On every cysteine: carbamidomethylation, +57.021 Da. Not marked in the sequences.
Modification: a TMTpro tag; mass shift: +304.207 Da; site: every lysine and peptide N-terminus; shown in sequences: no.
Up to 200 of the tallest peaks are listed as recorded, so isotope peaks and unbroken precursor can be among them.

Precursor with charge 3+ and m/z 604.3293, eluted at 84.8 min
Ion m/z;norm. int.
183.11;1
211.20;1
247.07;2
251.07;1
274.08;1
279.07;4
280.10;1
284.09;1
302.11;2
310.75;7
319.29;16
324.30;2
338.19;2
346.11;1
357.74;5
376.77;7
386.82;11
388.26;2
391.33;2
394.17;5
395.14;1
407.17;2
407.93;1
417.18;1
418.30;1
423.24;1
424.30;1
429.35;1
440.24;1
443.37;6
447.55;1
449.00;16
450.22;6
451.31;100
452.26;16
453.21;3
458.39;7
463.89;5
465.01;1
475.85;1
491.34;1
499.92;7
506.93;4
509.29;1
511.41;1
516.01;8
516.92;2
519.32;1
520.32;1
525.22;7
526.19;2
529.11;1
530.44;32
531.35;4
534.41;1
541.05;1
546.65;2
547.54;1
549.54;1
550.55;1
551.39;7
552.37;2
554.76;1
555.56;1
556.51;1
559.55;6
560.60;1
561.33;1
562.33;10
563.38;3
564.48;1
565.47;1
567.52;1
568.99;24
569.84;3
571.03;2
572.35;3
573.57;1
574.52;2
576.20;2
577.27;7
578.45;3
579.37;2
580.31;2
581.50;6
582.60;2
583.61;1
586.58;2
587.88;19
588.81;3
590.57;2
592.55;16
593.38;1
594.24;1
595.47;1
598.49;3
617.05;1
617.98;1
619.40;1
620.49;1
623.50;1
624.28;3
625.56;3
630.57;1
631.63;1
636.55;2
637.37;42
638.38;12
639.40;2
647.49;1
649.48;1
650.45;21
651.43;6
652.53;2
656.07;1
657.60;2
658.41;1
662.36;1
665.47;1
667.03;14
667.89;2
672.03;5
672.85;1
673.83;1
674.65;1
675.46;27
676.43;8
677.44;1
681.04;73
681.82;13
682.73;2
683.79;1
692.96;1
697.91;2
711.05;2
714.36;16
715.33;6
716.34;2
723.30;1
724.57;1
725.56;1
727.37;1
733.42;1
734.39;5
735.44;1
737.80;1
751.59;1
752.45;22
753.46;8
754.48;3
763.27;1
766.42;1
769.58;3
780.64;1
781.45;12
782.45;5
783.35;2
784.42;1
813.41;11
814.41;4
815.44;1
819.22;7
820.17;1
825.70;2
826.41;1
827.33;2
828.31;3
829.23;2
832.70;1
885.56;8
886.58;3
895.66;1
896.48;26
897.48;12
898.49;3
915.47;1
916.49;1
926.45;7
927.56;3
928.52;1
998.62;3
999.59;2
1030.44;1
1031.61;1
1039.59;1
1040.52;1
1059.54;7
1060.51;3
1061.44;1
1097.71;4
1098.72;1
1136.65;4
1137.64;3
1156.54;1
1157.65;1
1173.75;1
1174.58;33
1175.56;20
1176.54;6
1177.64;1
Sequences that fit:
  FVVMDYDWK, probability 99%
Chemical formula: C74[13C]14H129N13[15N]4O21S
Precursor error: +2.2 ppm
Matched intensity: 50%
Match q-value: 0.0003
From protein: 1-phosphatidylinositol 4,5-bisphosphate phosphodiesterase delta-4 (PLCD4, Q9BRC7)
Location: 701-709
Organism: Homo sapiens
Fragment ions:
mz,ion
451.31,y1
637.37,y2
319.29,y2++
752.45,y3
458.39,y4++
551.39,b2
650.45,b3
781.45,b4
896.48,b5
449.00,b5++
1059.54,b6
530.44,b6++
1174.58,b7
587.88,b7++
681.04,b8++
734.39,y3-H2O
552.37,b2 13C
638.38,y2 13C
651.43,b3 13C
735.44,y3-H2O 13C
753.46,y3 13C
782.45,b4 13C
897.48,b5 13C
1060.51,b6 13C
1175.56,b7 13C

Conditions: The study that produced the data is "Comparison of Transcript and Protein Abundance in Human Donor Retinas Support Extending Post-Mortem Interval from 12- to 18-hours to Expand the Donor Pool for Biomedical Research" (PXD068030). Organism of origin: Homo sapiens. Sample conditions: material: retina (macular punch inferior to fovea); mixed in multiplex: post-mortem interval 12 h and 18 h, 7 donors; fraction: high pH fraction 32% acetonitrile. The protease used was trypsin. The instrument was Orbitrap Eclipse, and the fragmentation method was CID. Low-resolution MS/MS; allow 0.5 m/z on fragment masses.